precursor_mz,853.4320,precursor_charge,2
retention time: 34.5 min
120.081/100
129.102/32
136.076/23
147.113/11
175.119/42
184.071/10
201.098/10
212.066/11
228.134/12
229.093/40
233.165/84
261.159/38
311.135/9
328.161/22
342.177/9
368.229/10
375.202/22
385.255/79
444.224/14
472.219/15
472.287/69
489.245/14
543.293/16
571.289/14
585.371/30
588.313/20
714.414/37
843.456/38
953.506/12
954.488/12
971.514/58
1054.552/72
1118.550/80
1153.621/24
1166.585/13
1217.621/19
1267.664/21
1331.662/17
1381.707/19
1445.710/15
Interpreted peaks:
120.08,imm(F)
175.12,y1+
201.10,int. NN-CO
228.13,int. LN
229.09,int. NN
233.17,a2+
261.16,b2+
328.16,int. NNV
342.18,int. LNN
368.23,y3-NH3+
375.20,b3+
385.26,y3+
472.22,b4-NH3+
472.29,y4+
489.25,b4+
571.29,b5-NH3+
585.37,y5+
588.31,b5+
714.41,y6+
843.46,y7+
953.51,y8-H2O+
954.49,y8-NH3+
971.51,y8+
1054.55,y9-CH4SO+
1118.55,y9+
1153.62,y10-CH4SO+
1217.62,y10+
1267.66,y11-CH4SO+
1331.66,y11+
1381.71,y12-CH4SO+
1445.71,y12+
Top hit: FLNNVM[+15.9949]QEELSPIR
Conf.: secure
Competing matches: nothing close
Mods: oxidation on M6 | Chemical formula: C74H120N20O24S | Calculated mass: 1704.8505 Da | Mass error: -0.6 ppm | Explained intensity: 88% | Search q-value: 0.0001 | Measured neutral mass: 1704.849 Da

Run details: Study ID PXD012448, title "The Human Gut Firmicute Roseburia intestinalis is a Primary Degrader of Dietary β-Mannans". The sample under study is from Roseburia intestinalis L1-82. Sample conditions: strain: L1-82; genome: PRJNA30005; medium: YCFA with 0.5% glucose; time: mid-exponential phase. Digested with trypsin. These are HCD spectra acquired on Q Exactive.